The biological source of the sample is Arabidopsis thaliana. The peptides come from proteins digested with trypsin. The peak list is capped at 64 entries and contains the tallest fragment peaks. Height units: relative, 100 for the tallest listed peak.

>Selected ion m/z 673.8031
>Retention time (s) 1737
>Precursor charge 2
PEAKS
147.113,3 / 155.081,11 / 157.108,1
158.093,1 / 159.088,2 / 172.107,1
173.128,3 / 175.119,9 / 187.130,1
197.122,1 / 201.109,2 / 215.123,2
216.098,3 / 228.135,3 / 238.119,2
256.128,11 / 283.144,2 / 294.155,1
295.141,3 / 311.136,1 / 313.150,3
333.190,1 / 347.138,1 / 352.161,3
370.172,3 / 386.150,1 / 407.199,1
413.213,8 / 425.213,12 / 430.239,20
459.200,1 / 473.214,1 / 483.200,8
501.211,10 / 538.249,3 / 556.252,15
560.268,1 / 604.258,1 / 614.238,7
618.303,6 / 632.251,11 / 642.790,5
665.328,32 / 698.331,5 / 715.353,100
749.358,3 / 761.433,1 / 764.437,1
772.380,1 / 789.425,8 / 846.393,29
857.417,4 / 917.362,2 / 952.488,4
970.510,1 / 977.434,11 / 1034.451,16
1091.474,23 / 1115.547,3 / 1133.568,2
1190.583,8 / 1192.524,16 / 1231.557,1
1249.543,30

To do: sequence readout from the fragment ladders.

The 2+ precursor at m/z 673.8031 corresponds to a neutral mass of 1345.592 Da.

From the C-terminus, the y series, with water plus one proton (19.018) as its origin:
y1 175.119: +156.101 = R
y3 333.190: +158.071 = a gap consistent with A + S, or G + T
y4 430.239: +97.049 = P
y6 618.303: +188.064 = a gap consistent with G + M, or S + T
y7 715.353: +97.050 = P
y8 846.393: +131.040 = M
y9 977.434: +131.041 = M
y10 1034.451: +57.017 = G
y11 1091.474: +57.023 = G
y12 1192.524: +101.050 = T
y13 1249.543: +57.019 = G
Difference between MH+ and the last y ion: 97.06 = P

The b ions, taken from the N-terminus, build up from a proton (1.007):
b2 155.081: +154.074 = a gap consistent with G + P
b3 256.128: +101.047 = T
b4 313.150: +57.022 = G
b5 370.172: +57.022 = G
b6 501.211: +131.039 = M
b7 632.251: +131.040 = M
b? 917.362: +285.111 = a gap (residues unknown)

Putting the steps together: PGTGGMMP<188.064>P<158.071>R. This is not a full sequence.

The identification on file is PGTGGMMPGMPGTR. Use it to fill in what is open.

188.064 Da is GM, whose residues add up to 188.062.
158.071 Da is GT, whose residues add up to 158.069.
The whole peptide comes to 1345.594 Da, against 1345.592 measured.

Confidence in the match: 99%
Matched peaks:
* 155.081 = b2
* 157.108 = y1-H2O
* 158.093 = y1-NH3
* 175.119 = y1
* 216.098 = int(GTG)
* 228.135 = a3
* 238.119 = b3-H2O
* 256.128 = b3
* 295.141 = b4-H2O
* 313.150 = b4
* 333.190 = y3
* 347.138 = int(TGGM)
* 352.161 = b5-H2O
* 370.172 = b5
* 413.213 = y4-NH3
* 430.239 = y4
* 473.214 = a6
* 483.200 = b6-H2O
* 501.211 = b6
* 604.258 = a7
* 614.238 = b7-H2O
* 618.303 = y6
* 632.251 = b7
* 698.331 = y7-NH3
* 715.353 = y7
* 846.393 = y8
* 917.362 = b10
* 977.434 = y9
* 1034.451 = y10
* 1091.474 = y11
* 1192.524 = y12
* 1249.543 = y13